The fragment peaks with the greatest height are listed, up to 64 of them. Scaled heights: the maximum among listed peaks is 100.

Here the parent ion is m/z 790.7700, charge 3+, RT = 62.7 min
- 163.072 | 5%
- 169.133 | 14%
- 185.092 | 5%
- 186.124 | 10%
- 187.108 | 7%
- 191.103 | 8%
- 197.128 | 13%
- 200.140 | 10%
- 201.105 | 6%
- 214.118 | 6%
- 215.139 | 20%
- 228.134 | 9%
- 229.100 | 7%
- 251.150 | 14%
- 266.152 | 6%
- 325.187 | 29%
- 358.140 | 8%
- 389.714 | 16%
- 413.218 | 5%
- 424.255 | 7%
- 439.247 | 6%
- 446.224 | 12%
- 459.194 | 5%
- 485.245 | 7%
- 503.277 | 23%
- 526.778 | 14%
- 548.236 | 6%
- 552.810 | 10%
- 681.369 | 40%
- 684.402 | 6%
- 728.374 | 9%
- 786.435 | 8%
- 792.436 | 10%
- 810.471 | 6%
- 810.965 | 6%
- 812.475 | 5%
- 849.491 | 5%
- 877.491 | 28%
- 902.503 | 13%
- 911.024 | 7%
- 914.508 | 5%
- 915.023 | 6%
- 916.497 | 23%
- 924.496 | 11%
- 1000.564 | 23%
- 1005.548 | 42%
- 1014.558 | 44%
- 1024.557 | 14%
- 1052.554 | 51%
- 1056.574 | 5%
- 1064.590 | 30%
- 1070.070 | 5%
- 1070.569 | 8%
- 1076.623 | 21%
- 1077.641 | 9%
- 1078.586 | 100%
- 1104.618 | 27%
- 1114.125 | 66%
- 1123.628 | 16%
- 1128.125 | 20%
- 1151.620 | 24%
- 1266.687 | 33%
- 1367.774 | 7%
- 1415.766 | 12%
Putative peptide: NVDRPVPVQVPVDRPYPVQVP
Assignment confidence: near certain
Mods: none; Calculated mass: 2369.2856 Da; Mass error: +1.1 ppm; Intensity explained: 66%; Cleavages seen: 14 of 20; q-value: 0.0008; Protein: Uncharacterized protein (HERILL_LOCUS8684, A0A7R8URU7); Protein positions: 324-344; Organism: Hermetia illucens; Observed mass: 2369.288 Da
Fragment assignments:
1078.586,b(19)++
1052.554,y(9)-H2O
1014.558,b(18)++
1005.548,b(9)
681.369,b(6)
1266.687,y(11)
325.187,y(3)-H2O
877.491,b(8)
1104.618,b(10)
1151.620,y(10)-H2O
503.277,b(9)++
916.497,b(16)++
1076.623,a(10)
215.139,y(2)
1128.125,b(20)++
389.714,b(7)++
526.778,y(9)-H2O++
197.128,y(2)-H2O
1415.766,b(13)
186.124,a(2)
552.810,b(10)++
200.140,int VQ-CO
728.374,int PVDRPY
228.134,int VQ
1070.569,y(9)
786.435,b(14)++
485.245,b(4)
424.255,y(4)-H2O
439.247,b(8)++
214.118,b(2)
849.491,a(8)
1070.070,b(19)-NH3++

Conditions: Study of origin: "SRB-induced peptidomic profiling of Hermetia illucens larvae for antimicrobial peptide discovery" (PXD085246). organism=Hermetia illucens. Recorded for this sample: material: whole larvae; time: fifth-instar larvae, 24 h after challenge; treatment: untreated control; extract: 8 M urea lysate, ultrafiltration filtrate (peptides). No protease step here; the peptides were measured undigested. Mass spectrometer Q Exactive HF-X, fragmentation HCD.